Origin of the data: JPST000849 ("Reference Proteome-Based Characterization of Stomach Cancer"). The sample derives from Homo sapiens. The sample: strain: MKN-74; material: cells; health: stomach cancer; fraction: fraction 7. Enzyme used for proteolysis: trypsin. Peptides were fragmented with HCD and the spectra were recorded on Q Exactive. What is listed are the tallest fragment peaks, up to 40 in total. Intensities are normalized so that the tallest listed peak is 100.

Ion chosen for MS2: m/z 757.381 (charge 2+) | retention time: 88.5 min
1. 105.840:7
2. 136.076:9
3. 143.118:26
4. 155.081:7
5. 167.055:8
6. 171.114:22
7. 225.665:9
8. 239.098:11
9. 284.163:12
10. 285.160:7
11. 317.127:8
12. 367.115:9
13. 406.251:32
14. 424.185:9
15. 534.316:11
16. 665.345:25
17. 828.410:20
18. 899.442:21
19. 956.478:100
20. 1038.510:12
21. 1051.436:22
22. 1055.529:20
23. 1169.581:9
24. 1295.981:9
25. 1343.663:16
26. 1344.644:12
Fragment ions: {"y4": 406.25, "y5 +Q": 534.32, "y6 +M": 665.35, "y7 +Y": 828.41, "y8 +A": 899.44, "y9 +G": 956.48, "y10 +V": 1055.53, "y11 +N": 1169.58, "y13 +SS": 1343.66, "b2 +AV": 171.11, "y10-NH3": 1038.51, "a2": 143.12, "internal PG": 155.08, "imm(Y)": 136.08}
Peptide matches:
1. AVSSNVGAYMQPGAR(+6) (confidence 0.99)
PTMs: a heavy SILAC label on R15
Calculated monoisotopic mass: 1512.7450 Da
Matched intensity: 73%
Cleavages seen: 9 of 14
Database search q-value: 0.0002
Protein: Tuftelin-interacting protein 11 (TFIP11, Q9UBB9)
Location: 714-728
Organism: Homo sapiens